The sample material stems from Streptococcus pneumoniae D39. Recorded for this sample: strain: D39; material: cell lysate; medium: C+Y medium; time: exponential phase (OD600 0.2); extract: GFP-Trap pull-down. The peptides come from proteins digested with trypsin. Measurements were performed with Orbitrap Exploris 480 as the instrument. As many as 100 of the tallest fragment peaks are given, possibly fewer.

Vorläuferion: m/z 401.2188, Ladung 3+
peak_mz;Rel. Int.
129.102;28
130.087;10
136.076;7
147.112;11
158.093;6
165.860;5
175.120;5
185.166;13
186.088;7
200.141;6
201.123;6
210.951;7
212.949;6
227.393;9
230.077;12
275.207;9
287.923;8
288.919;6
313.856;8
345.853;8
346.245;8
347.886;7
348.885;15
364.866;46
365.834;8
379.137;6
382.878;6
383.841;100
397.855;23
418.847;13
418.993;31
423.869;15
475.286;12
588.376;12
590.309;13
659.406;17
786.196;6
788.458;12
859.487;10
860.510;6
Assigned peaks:
ion	m/z
y1 +K	147.11
y2 +K	275.21
y3 +A	346.25
y4 +E	475.29
y5 +L	588.38
y6 +A	659.41
y8 +AE	859.49
y1-H2O	129.10
y1-NH3	130.09
a2	201.12
Peptide: LDNAEALEAKK
P(correct): 99%
Modified residues: none
Theoretical neutral mass: 1200.6350 Da
Backbone bonds with an ion: 7 of 10
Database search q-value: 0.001
Protein match: YlxR domain-containing protein (SPD_0480, A0A0H2ZNG1)
Location: 51-61
Protein's organism: Streptococcus pneumoniae